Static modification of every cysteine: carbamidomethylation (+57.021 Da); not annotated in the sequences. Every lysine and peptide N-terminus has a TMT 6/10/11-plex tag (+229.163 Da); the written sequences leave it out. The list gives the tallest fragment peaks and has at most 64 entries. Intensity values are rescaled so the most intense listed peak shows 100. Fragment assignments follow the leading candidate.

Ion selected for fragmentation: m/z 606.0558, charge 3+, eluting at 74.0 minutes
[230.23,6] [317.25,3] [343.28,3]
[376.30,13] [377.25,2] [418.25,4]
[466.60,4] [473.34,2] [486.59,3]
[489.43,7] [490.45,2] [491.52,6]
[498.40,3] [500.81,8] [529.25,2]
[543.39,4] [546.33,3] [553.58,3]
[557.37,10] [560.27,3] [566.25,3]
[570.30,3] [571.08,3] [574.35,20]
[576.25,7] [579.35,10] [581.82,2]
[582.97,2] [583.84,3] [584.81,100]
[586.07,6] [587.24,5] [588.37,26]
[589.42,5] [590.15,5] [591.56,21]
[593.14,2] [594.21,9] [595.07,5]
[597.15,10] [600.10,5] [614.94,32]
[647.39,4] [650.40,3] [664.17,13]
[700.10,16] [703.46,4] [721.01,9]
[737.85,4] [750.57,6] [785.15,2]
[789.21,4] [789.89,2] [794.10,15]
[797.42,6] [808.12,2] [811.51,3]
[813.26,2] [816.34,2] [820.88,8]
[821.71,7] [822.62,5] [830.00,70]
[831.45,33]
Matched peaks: b1 = 317.25, y1 = 376.30, y1 iso1 = 377.25, b2 = 418.25, y2 = 489.43, y2 iso1 = 490.45, b6++ = 557.37, y3 = 588.37, y3 iso1 = 589.42, b7++ = 614.94, y8++ = 700.10, y4 = 703.46, b9++ = 721.01
Rank 1: STPQKLDVIK 99%
PTMs: only the fixed ones
Error: +1.0 ppm
Precursor neutral mass: 1815.146 Da
Order taken from the database: P3-L6

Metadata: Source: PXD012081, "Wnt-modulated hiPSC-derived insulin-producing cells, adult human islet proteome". This one is from Homo sapiens. Recorded for this sample: run type: fraction series; material: hiPSC-derived pancreatic endocrine cells and adult pancreatic islets (mixed in TMT pool); extract: basic pH reversed-phase peptide fraction. Cleaved with trypsin. Data were collected with CID fragmentation on Orbitrap Fusion. Expect fragment mass errors of up to 0.5 m/z.